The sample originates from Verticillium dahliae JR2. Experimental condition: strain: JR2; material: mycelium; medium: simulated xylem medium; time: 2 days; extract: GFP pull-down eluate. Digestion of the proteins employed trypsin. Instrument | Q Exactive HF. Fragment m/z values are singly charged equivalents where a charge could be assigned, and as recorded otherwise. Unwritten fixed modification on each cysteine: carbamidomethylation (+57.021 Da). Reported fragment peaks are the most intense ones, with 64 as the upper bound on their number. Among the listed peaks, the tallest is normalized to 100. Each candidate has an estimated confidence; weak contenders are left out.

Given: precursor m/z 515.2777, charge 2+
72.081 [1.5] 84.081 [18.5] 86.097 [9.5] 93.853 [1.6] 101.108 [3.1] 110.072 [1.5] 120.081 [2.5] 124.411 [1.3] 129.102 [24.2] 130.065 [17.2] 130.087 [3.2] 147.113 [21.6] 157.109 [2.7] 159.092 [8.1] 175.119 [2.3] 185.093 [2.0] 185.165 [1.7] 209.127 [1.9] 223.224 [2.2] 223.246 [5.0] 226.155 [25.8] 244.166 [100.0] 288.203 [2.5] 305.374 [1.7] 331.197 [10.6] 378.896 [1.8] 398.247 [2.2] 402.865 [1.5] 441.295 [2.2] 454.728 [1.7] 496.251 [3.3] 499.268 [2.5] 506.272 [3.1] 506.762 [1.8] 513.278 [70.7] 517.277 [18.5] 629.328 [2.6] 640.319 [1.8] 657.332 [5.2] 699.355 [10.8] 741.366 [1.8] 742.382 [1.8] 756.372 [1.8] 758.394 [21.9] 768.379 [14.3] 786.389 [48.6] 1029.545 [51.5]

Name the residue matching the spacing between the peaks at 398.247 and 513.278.
The gap equals 115.031 and corresponds to aspartate (D), which has a residue mass of 115.027.

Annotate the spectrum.
imm(K-NH3): 84.081
imm(L/I): 86.097
imm(K): 101.108
y1-H2O: 129.102
y1-NH3: 130.087
y1: 147.113
imm(W): 159.092
int(SP): 185.093
y2-H2O: 226.155
y2: 244.166
y3: 331.197
b4: 398.247
b5-NH3: 496.251
y4-H2O: 499.268
p-H2O++: 506.272
p-NH3++: 506.762
b5: 513.278
y4: 517.277
b6: 699.355
a7: 758.394
b7-H2O: 768.379
b7: 786.389
p: 1029.545

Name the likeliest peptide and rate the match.
1. RGAIDWSPK [0.99]

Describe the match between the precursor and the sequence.
The error is +0.5 ppm, given a calculated m/z of 515.2774.

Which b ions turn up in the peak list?
b4, b5, b6 and b7.

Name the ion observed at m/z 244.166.
At m/z 244.166 the ion is y2, which denotes the last 2 residues (PK), charge 1+.